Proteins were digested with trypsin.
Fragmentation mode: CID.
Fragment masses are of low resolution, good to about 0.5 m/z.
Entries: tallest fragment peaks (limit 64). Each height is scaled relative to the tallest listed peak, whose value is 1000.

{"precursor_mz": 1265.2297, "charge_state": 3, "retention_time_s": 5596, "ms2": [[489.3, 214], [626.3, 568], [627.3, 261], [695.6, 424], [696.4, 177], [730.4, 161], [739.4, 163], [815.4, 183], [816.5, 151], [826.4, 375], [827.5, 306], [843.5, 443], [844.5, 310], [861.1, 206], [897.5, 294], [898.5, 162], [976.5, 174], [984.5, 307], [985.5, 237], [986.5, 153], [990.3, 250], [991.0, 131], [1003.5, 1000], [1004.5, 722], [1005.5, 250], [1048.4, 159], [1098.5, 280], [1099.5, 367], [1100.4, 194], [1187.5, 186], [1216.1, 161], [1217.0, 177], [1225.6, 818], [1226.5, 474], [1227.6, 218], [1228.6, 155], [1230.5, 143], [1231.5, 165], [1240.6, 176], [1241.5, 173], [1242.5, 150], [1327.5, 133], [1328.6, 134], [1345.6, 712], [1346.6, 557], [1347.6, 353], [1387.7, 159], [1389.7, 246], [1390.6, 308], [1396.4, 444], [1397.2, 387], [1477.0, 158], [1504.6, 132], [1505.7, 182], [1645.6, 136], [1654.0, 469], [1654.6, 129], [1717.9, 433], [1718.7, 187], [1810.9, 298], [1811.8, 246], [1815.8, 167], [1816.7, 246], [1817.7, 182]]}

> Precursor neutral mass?
3792.667 Da, where the mass equals 3 times (m/z − 1.00728).

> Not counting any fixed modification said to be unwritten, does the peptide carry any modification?
Yes, as follows: a TMT 6/10/11-plex tag on the N-terminus and carbamidomethylation on C8.

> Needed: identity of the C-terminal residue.
Arginine, written R.

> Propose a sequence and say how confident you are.
(+229.16)-TGPTSGLC(+57.02)PSASPEEDEESEDYQNSASIHQWR, firm, 99%

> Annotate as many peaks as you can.
y3 489.3
y4 626.3
y5 739.4
y6 826.4
y7 897.5
y8 984.5
y9 1098.5
y11 1389.7
y11(2+) 695.6
y12 1504.6
y14(2+) 861.1
y16(2+) 990.3
y24(2+) 1396.4
b6 730.4
b7 843.5
b8 1003.5
b10 1187.5
b12 1345.6
b16 1815.8
y20-18(2+) 1216.1
b11-18 1240.6
y4+i 627.3
b7+i 844.5
y7+i 898.5
b8+i 1004.5
b11-18+i 1241.5
b12+i 1346.6

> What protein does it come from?
Linker for activation of T-cells family member 2 (LAT2, Q9GZY6), residues 172 to 203.